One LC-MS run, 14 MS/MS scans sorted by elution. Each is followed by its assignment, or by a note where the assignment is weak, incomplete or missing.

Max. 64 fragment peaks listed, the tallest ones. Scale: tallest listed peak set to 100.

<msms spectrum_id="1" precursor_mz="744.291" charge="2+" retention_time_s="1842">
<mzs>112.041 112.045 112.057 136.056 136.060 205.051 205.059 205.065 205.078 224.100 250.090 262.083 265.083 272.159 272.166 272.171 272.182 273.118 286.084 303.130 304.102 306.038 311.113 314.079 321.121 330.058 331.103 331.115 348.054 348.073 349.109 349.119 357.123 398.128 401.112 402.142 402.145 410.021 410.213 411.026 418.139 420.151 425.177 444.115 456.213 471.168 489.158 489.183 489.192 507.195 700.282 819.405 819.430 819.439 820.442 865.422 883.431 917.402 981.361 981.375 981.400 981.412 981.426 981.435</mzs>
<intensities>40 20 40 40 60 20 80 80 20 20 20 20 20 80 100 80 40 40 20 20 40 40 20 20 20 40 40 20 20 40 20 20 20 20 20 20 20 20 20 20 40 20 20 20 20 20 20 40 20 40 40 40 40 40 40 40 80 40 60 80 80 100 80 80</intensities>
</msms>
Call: M[Oxidation]GGSASPGGPM[Oxidation]SS[Phospho]PR
Match probability: 0.75
Other possibilities: M[Oxidation]GGSAS[Phospho]PGGPM[Oxidation]SSPR, probability 0.05; M[Oxidation]GGSASPGGPM[Oxidation]S[Phospho]SPR, probability 0.05
Too few site-determining ions to place the modification firmly.
Measured neutral mass: 1486.567 Da
Peak annotations for the first candidate: b2 at 205.065 | y2 at 272.171 | y9 at 981.375 | b4-H2O at 331.103 | b6-H2O at 489.183 | b6 at 507.195 | b9-H2O at 700.282 | b3 at 262.083 | a4 at 321.121 | b4 at 349.119 | b5-H2O at 402.145 | b5 at 420.151

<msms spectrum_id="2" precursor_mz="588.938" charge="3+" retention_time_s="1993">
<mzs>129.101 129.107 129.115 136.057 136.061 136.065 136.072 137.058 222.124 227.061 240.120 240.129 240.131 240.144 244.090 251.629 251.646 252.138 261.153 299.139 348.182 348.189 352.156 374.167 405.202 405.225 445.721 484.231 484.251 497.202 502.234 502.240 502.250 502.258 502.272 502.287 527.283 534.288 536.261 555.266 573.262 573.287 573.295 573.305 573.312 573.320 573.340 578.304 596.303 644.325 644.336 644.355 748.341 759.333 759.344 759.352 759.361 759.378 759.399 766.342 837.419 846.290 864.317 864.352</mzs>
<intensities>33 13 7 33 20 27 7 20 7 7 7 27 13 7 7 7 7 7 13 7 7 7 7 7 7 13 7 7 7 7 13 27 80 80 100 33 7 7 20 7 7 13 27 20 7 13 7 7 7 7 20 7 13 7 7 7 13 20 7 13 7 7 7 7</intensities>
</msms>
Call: EKPATS[Phospho]PSGADAAPGSGGK
Match probability: 0.90
Modifications: phosphorylation on S6; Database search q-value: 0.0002; Protein's organism: Chlamydomonas reinhardtii; Measured neutral mass: 1763.792 Da
Peak annotations: y6 at 502.258 | y1-H2O at 129.101 | y7 at 573.295 | y13^2 at 536.261 | y8 at 644.336 | b2-H2O at 240.131 | y3 at 261.153 | y9 at 759.361 | int GAD at 244.090 | y4 at 348.189 | y5 at 405.202 | y6-H2O at 484.251 | b5 at 527.283 | b6-H3PO4 at 596.303 | b9-H3PO4 at 837.419

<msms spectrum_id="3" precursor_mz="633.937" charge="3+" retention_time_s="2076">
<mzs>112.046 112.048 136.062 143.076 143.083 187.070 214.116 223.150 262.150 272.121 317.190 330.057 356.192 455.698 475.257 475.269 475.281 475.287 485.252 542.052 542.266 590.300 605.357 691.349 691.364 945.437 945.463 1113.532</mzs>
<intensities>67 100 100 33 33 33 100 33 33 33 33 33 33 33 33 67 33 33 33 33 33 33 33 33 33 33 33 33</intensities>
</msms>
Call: AAAAAEGEGEGS[Phospho]QTDGTAAR
Match probability: 0.80
Other possibilities: AAAAAEGEGEGSQT[Phospho]DGTAAR, probability 0.10
Too few site-determining ions to place the modification firmly.
Measured neutral mass: 1898.789 Da
Peak annotations for the first candidate: b3 at 214.116 | b2 at 143.083 | y3 at 317.190 | b5 at 356.192 | y5 at 475.257 | b7 at 542.266 | y6 at 590.300 | y7 at 691.349 | y10-H3PO4 at 945.437

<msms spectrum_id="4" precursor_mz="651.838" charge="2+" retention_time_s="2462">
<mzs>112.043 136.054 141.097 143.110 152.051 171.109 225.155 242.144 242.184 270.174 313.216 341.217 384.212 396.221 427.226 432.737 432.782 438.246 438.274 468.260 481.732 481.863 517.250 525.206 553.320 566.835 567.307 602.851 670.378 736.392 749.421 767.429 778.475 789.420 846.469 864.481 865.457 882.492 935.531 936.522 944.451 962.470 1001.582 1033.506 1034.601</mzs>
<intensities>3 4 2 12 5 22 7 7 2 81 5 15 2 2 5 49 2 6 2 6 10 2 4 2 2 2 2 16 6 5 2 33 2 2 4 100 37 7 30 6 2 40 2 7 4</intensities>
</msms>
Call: VAVAPPSRPGS[Phospho]GK
Match probability: 0.85
Modifications: phosphorylation on S11; Protein's organism: Chlamydomonas reinhardtii; Measured neutral mass: 1301.661 Da
Peak annotations: y9-H3PO4 at 864.481 | y9-H3PO4^2 at 432.737 | y9 at 962.470 | y8-H3PO4 at 767.429 | y10-H3PO4 at 935.531 | prec-H3PO4^2 at 602.851 | b4 at 341.217 | y9^2 at 481.732 | y10 at 1033.506 | y7-H3PO4 at 670.378 | y10-H3PO4^2 at 468.260 | y5-H3PO4 at 427.226 | y10^2 at 517.250 | y11-H3PO4 at 1034.601 | b5 at 438.274 | y5 at 525.206 | y9-H2O at 944.451 | a3 at 242.184 | y8-H3PO4^2 at 384.212 | y12-H3PO4^2 at 553.320 | b8 at 778.475

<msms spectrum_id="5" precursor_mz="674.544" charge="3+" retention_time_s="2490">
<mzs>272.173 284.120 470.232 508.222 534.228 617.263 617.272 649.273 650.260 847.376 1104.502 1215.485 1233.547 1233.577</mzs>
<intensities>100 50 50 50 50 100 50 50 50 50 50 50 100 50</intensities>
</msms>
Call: SAGAS[Phospho]YES[Phospho]DDDDDDM[Oxidation]PR
Match probability: 0.25
Other possibilities: S[Phospho]AGASYES[Phospho]DDDDDDM[Oxidation]PR, probability 0.10; SAGASY[Phospho]ES[Phospho]DDDDDDM[Oxidation]PR, probability 0.10; S[Phospho]AGAS[Phospho]YESDDDDDDM[Oxidation]PR, probability 0.10
Too few site-determining ions to place the modification firmly.
Measured neutral mass: 2020.610 Da
Peak annotations for the first candidate: y2 at 272.173 | y4-CH4SO at 470.232 | y4 at 534.228 | y5 at 649.273

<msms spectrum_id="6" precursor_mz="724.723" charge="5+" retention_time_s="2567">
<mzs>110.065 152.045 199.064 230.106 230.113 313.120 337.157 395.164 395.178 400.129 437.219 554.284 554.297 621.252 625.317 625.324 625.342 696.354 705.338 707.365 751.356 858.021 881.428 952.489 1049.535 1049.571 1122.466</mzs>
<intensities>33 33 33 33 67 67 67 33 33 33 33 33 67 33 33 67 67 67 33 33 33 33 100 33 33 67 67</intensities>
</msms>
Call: SDGSAVAAGHS[Phospho]PSDVHNSGGSGHGGSAFPAGGAAAGHNAR
Match probability: 0.20
Other possibilities: SDGS[Phospho]AVAAGHSPSDVHNSGGSGHGGSAFPAGGAAAGHNAR, probability 0.10; S[Phospho]DGSAVAAGHSPSDVHNSGGSGHGGSAFPAGGAAAGHNAR, probability 0.10
Too few site-determining ions to place the modification firmly.
Measured neutral mass: 3618.579 Da
Peak annotations for the first candidate: y10 at 881.428 | y7 at 696.354 | y5 at 554.284 | y6 at 625.317 | y11 at 952.489 | y12 at 1049.535

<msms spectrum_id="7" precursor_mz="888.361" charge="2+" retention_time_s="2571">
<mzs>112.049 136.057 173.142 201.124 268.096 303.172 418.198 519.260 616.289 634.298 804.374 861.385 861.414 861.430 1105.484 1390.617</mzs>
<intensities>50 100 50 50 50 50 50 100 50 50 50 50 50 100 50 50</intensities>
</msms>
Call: VTST[Phospho]SDDEGGLDTDAGR
Match probability: 0.35
Other possibilities: VTSTS[Phospho]DDEGGLDTDAGR, probability 0.30; VTS[Phospho]TSDDEGGLDTDAGR, probability 0.25
Too few site-determining ions to place the modification firmly.
Protein's organism: Chlamydomonas reinhardtii; Measured neutral mass: 1774.707 Da
Peak annotations for the first candidate: y5 at 519.260 | b2 at 201.124 | y3 at 303.172 | y4 at 418.198 | y8 at 804.374 | y9 at 861.414 | y11 at 1105.484

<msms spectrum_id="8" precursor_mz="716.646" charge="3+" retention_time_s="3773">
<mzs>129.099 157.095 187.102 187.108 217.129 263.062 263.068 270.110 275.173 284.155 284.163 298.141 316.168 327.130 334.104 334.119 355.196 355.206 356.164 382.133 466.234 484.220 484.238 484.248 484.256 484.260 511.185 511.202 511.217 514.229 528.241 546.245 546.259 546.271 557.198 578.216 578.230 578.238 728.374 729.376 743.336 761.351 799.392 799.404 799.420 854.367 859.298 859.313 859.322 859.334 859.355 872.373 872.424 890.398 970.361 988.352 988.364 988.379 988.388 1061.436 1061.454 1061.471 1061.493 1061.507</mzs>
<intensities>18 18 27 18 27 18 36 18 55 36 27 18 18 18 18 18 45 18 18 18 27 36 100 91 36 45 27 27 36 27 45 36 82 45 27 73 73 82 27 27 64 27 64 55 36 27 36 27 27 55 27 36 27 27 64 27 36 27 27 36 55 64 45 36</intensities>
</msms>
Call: SPVAEPFAM[Oxidation]DVESQSS[Phospho]DGAK
Match probability: 0.90
Other possibilities: SPVAEPFAM[Oxidation]DVESQS[Phospho]SDGAK, probability 0.10
Too few site-determining ions to place the modification firmly.
Modifications: oxidation on M9 and phosphorylation on S16; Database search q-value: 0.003; Protein's organism: Chlamydomonas reinhardtii; Measured neutral mass: 2146.916 Da
Peak annotations for the first candidate: b5 at 484.238 | int PFAM[Oxidation]D at 578.230 | y9-H2O at 970.361 | y3 at 275.173 | b8 at 799.404 | b10 at 1061.454 | b4 at 355.196 | y6-H3PO4 at 546.245 | y9 at 988.364 | b3 at 284.163 | b5-H2O at 466.234 | y5 at 557.198 | b7 at 728.374 | y8-H3PO4 at 761.351 | y8 at 859.322 | y9-H3PO4 at 890.398 | a2 at 157.095 | int AEP at 298.141 | int PFA at 316.168

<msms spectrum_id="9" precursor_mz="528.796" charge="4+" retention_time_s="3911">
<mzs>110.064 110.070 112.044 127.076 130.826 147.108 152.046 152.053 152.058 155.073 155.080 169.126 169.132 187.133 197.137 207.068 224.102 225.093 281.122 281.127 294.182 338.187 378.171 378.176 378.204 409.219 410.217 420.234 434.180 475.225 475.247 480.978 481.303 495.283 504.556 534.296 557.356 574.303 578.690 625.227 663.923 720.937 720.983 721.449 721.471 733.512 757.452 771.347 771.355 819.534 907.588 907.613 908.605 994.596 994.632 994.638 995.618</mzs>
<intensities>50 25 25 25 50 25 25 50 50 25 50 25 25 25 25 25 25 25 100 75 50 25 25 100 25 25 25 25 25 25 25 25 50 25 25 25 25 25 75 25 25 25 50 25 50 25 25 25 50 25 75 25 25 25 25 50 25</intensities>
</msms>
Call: GPGS[Phospho]PPVPVLHSPPRPLTVK
Match probability: 0.90
Modifications: phosphorylation on S4; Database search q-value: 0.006; Protein's organism: Chlamydomonas reinhardtii; Measured neutral mass: 2111.155 Da
Peak annotations: b4-H3PO4 at 281.122 | b5-H3PO4 at 378.176 | y16^3 at 578.690 | y8 at 907.588 | b2 at 155.080 | int PPV at 294.182 | immonium H at 110.070 | b6-H3PO4 at 475.225 | y5 at 557.356 | b7-H3PO4 at 574.303 | y13^2 at 720.937 | y9 at 994.596

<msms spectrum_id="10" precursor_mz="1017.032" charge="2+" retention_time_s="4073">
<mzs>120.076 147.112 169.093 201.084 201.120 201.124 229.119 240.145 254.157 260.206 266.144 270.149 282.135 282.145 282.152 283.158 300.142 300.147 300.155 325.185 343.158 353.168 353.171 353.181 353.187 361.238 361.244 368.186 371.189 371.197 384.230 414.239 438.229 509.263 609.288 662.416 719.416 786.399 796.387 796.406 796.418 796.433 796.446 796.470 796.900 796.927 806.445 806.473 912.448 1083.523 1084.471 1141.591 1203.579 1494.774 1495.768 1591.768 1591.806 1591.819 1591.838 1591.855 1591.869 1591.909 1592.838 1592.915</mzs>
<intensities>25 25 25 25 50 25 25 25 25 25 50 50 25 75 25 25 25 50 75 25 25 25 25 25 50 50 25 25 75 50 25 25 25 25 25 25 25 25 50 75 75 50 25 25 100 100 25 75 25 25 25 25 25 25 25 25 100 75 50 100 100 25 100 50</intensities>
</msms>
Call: EVAAAPPATAAGGYSGPGFTIK
Match probability: 0.90
Modifications: none; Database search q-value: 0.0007; Protein's organism: Chlamydomonas reinhardtii; Measured neutral mass: 2032.049 Da
Peak annotations: y17 at 1591.806 | b3-H2O at 282.145 | b3 at 300.155 | b4 at 371.189 | y17^2 at 796.406 | y1 at 147.112 | a2 at 201.124 | b2 at 229.119 | b4-H2O at 353.181 | y3 at 361.244 | y7 at 719.416 | y8 at 806.445 | y16 at 1494.774 | y16 isotope at 1495.768

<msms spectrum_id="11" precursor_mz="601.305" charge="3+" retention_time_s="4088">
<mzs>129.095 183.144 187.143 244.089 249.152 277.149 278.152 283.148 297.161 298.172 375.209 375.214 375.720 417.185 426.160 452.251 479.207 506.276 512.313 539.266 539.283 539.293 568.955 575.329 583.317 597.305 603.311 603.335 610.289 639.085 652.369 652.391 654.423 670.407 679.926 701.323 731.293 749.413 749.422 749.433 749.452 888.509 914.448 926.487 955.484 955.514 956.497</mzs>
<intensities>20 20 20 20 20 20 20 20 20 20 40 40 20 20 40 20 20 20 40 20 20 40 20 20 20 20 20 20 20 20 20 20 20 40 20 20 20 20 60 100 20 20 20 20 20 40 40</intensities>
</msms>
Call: KAQLASAS[Phospho]TDPLSSFAK
Match probability: 0.55
Other possibilities: KAQLAS[Phospho]ASTDPLSSFAK, probability 0.25; KAQLASAST[Phospho]DPLSSFAK, probability 0.15
Too few site-determining ions to place the modification firmly.
Protein's organism: Chlamydomonas reinhardtii; Measured neutral mass: 1800.893 Da
Peak annotations for the first candidate: y7 at 749.422 | y7^2 at 375.214 | y4 at 452.251 | y5 at 539.283 | b12-H3PO4^2 at 583.317 | y6 at 652.369 | b10-H3PO4 at 955.484

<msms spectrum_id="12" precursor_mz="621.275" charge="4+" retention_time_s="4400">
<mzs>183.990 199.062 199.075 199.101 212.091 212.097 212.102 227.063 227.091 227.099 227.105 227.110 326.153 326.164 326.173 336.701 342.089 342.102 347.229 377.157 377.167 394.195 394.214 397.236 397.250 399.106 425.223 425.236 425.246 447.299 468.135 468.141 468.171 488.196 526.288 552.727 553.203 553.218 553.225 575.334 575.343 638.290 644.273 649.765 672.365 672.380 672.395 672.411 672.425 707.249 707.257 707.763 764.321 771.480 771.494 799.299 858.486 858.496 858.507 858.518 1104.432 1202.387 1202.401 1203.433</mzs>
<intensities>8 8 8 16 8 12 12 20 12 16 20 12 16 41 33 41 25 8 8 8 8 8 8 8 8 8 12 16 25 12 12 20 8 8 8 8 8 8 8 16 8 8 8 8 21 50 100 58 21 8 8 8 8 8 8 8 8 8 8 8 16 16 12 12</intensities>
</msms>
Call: [Acetyl]-S[Phospho]DDGS[Phospho]IEHQEPNLSVPEVVTK
Match probability: 0.90
Modifications: acetylation on the N-terminus, phosphorylation on S1 and phosphorylation on S5; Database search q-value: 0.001; Protein's organism: Chlamydomonas reinhardtii; Measured neutral mass: 2481.071 Da
Peak annotations: y6 at 672.395 | y6^2 at 336.701 | int VPE at 326.173 | b2-H3PO4 at 227.063 | b10-H3PO4 at 1202.401 | y3 at 347.229 | y14^3 at 526.288 | y5 at 575.343 | b12-H3PO4^2 at 707.249 | y8 at 858.496

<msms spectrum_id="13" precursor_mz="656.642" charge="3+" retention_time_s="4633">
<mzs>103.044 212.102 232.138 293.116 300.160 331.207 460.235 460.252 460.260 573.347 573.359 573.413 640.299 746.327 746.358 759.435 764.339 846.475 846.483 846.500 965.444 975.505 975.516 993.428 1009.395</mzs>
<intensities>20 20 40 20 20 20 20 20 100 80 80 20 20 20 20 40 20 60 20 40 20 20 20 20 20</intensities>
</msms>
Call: T[Phospho]AHGTSTSGLESWIEVGR
Match probability: 0.20
Other possibilities: TAHGTS[Phospho]TSGLESWIEVGR, probability 0.15; TAHGTSTS[Phospho]GLESWIEVGR, probability 0.15; TAHGTSTSGLES[Phospho]WIEVGR, probability 0.15
Too few site-determining ions to place the modification firmly.
Measured neutral mass: 1966.904 Da
Peak annotations for the first candidate: y5 at 573.347 | y2 at 232.138 | y3 at 331.207 | y4 at 460.252 | y8 at 975.505

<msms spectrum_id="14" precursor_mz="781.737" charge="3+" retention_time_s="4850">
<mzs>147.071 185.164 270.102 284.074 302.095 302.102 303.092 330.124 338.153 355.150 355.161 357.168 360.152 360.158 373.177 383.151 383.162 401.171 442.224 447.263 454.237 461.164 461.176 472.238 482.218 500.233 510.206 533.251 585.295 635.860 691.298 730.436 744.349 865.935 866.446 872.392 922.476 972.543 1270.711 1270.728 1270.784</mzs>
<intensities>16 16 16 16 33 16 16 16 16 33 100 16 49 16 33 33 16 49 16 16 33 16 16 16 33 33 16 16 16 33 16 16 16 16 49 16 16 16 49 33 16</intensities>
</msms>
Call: EGDVVIMDVDPDGSIAVLAGDKK
Match probability: 0.90
Modifications: none; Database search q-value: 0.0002; Protein's organism: Chlamydomonas reinhardtii; Measured neutral mass: 2342.189 Da
Peak annotations: b4 at 401.171 | y13 at 1270.711 | b3 at 302.095 | b4-H2O at 383.151 | b5-H2O at 482.218 | b5 at 500.233 | y13^2 at 635.860 | int IMD at 360.158 | y4 at 447.263 | a5 at 472.238 | y7 at 730.436 | b7 at 744.349 | y17^2 at 865.935 | y18^2 at 922.476

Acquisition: Species: Chlamydomonas reinhardtii. Phosphoproteomics of Chlamydomonas reinhardtii wild type and phototropin mutant cells to find kinases in the phototropin signaling pathway. Cells were dark acclimated and then exposed to blue light. Cleavage enzyme: trypsin. Measurements were performed with TripleTOF 5600 as the instrument.